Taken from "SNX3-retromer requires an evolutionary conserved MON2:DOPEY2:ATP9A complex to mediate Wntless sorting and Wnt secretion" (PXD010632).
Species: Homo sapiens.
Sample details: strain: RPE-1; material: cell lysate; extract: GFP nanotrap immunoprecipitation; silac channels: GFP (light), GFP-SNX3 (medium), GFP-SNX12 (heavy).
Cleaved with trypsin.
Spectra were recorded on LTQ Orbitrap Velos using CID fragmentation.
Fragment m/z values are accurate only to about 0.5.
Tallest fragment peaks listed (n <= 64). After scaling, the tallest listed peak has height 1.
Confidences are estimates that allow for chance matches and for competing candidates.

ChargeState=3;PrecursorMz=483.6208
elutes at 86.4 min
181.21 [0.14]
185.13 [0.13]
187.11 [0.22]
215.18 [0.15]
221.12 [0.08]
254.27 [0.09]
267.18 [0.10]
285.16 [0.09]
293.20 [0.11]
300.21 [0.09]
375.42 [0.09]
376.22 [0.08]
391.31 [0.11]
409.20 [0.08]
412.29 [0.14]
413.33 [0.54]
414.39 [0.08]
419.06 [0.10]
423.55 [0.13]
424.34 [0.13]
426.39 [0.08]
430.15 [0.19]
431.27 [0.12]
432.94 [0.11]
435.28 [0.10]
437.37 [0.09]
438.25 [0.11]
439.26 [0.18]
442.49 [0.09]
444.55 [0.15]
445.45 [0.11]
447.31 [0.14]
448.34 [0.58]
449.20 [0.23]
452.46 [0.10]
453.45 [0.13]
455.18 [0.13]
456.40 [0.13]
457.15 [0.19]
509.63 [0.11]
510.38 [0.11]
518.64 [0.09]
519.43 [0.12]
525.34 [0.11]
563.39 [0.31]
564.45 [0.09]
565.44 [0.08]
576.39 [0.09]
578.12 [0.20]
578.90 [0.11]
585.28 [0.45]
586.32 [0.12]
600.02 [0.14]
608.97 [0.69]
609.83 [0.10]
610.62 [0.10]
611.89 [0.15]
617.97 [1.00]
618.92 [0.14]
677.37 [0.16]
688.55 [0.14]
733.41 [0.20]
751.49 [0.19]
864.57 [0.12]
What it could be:
* TILK(+8.01)DATLTALDR(+10.01): confident, 99%
PTMs: a heavy SILAC label on K4 and a heavy SILAC label on R13 | Formula: C50[13C]12H111N11[15N]6O21 | Calculated mass: 1447.8365 Da | Precursor error: +2.8 ppm | Intensity explained: 35% | Backbone bonds with an ion: 6 of 12 | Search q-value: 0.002 | Species: Homo sapiens | Residues the ladder does not order: T1-I2, L3-T7, T9-A10
Peaks accounted for: 185.13 [y_1], 215.18 [b_2], 300.21 [y_2], 413.33 [y_3], 414.39 [y_3 isotope], 432.94 [b_8^2+], 447.31 [b_4-NH3], 585.28 [y_5], 586.32 [y_5 isotope], 608.97 [y_11-H2O^2+], 617.97 [y_11^2+], 751.49 [b_7], 864.57 [b_8]